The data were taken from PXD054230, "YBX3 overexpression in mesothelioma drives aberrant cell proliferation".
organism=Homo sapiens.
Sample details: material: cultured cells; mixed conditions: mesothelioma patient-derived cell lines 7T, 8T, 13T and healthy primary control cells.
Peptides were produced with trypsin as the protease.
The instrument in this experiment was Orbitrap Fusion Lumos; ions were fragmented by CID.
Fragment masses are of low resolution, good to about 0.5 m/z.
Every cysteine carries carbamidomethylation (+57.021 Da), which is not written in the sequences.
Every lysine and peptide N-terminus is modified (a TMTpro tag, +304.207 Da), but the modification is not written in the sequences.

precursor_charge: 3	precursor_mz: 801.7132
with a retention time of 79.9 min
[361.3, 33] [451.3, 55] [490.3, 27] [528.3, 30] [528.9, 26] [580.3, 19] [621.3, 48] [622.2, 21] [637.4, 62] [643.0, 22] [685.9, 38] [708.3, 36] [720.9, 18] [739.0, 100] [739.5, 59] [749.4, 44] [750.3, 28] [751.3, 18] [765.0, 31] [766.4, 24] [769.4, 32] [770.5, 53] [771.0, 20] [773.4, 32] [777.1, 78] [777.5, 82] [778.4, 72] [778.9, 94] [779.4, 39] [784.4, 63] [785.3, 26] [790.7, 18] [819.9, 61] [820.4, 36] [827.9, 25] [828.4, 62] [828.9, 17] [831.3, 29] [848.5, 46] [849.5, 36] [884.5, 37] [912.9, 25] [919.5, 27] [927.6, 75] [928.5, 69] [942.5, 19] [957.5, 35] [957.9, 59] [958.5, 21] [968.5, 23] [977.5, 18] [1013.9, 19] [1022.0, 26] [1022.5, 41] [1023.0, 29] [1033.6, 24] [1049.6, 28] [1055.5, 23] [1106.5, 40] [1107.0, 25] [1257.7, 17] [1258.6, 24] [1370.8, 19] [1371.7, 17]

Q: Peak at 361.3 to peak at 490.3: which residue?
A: Subtraction gives 129.0, which matches the residue mass of glutamate (E) (129.0).

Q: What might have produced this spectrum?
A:
  DEYDDLSDLNAVQMESVR, near certain, 99%

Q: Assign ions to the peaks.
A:
mz,ion
361.3,y3
490.3,y4
621.3,y5
622.2,y5 M+1
685.9,b9++
749.4,y6
750.3,y6 M+1
769.4,b11-H2O++
827.9,b12++
831.3,y7-NH3
848.5,y7
919.5,y8
942.5,b5
957.9,b14++
1022.0,b15++
1033.6,y9
1055.5,b6
1257.7,b8
1370.8,b9
1371.7,b9 M+1

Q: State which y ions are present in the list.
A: y3, y4, y5, y6, y7, y8 and y9.

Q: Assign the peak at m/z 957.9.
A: Peak m/z 957.9 -> b14++: the first 14 residues (DEYDDLSDLNAVQM), charge 2+.